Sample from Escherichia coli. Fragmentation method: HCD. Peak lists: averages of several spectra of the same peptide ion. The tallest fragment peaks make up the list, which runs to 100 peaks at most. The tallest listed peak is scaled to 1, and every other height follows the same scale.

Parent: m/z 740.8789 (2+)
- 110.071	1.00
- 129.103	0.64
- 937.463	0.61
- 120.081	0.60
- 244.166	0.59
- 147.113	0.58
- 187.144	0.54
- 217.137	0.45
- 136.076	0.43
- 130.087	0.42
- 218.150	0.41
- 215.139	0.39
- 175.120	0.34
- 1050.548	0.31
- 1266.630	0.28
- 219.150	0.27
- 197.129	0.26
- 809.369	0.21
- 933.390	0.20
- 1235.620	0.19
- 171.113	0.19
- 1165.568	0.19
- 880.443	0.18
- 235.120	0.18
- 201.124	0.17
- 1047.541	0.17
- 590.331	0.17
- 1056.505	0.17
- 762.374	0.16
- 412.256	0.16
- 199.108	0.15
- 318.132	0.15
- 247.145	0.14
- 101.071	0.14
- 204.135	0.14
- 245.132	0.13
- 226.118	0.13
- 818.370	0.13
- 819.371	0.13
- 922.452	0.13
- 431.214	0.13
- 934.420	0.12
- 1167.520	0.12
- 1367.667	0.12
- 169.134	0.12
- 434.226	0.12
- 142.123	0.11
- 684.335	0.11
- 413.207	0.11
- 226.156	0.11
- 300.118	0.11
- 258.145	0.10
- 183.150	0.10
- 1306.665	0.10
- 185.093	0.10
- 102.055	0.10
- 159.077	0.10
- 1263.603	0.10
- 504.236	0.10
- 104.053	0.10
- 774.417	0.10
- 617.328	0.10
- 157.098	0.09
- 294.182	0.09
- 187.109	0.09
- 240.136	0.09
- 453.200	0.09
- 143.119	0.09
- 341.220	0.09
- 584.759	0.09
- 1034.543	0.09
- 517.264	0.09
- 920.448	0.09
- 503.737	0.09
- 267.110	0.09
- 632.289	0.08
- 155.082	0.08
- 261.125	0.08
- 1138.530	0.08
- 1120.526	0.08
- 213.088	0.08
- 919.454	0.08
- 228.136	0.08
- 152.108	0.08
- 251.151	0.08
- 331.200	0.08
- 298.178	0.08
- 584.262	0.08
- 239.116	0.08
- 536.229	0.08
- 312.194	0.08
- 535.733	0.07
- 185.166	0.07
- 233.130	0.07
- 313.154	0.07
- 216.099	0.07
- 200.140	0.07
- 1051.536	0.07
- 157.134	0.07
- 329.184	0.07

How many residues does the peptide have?
Its length is 14 residues.

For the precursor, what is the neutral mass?
M = (m/z − 1.00728) × 2 = 1479.743 Da.

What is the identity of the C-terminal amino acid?
Lysine, written K.

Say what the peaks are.
147.113 = y1 +K, 218.150 = y2 +A, 434.226 = y4 +SE, 880.443 = y8, 937.463 = y9 +G, 1050.548 = y10 +I, 1165.568 = y11 +D, 1266.630 = y12 +T, 1367.667 = y13 +T, 215.139 = b2 +LT, 431.214 = b4 +TD, 1047.541 = b10, 1263.603 = b12 +SE, 129.103 = y1-H2O, 130.087 = y1-NH3, 200.140 = y2-H2O, 201.124 = y2-NH3, 329.184 = y3-H2O, 919.454 = y9-H2O, 920.448 = y9-NH3, 517.264 = y10-NH3++, 197.129 = b2-H2O, 298.178 = b3-H2O, 413.207 = b4-H2O, 187.144 = a2, 1235.620 = a12, 300.118 = TTD-H2O internal, 318.132 = TTD internal, 102.055 = imm(E), 1051.536 = y10 isotope

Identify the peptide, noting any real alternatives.
* LTTDIGPVIDSEAK + a sodium ion in place of a proton (+21.982 Da) (site open) 0.99

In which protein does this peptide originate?
Bifunctional protein PutA (putA, P09546), residues 952 to 965.

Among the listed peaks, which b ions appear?
b2, b4, b10 and b12.